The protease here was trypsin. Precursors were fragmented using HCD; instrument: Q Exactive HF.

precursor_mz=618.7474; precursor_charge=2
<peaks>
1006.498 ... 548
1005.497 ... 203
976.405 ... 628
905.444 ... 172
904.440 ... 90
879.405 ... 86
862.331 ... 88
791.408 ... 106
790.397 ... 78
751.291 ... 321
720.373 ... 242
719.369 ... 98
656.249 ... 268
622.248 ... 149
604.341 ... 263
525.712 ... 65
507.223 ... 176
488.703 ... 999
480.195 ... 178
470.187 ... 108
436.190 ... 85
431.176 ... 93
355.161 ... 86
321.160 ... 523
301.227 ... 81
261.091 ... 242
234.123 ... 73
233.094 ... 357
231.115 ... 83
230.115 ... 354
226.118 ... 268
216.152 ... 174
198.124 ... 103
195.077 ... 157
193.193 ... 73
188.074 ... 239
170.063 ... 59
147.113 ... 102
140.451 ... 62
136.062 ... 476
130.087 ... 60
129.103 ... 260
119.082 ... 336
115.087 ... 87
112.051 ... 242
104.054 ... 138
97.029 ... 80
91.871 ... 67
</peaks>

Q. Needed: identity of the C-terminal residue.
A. K, that is, lysine.

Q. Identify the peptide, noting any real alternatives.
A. MEPQEDADC(pam)K - good

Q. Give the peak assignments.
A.
ion	m/z
imm(M)	104.054
y1-H2O	129.103
y1-NH3	130.087
y1	147.113
internal PQ-CO	198.124
internal PQ	226.118
a2	233.094
b2	261.091
y2	321.160
internal EPQ	355.161
y7-H2O++	431.176
y3	436.190
internal PQED	470.187
y8-NH3++	480.195
y8++	488.703
y4	507.223
y5	622.248
internal PQEDAD	656.249
y6	751.291
y7-NH3	862.331
y8	976.405

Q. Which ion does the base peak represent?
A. m/z 488.703, ion y8++, the last 8 residues (PQEDADCK), charge 2+.

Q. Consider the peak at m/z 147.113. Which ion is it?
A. The signal at m/z 147.113 is annotated y1: the last residue (K), charge 1+.

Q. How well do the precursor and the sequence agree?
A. With a calculated m/z of 618.7472, the error comes to +0.3 ppm.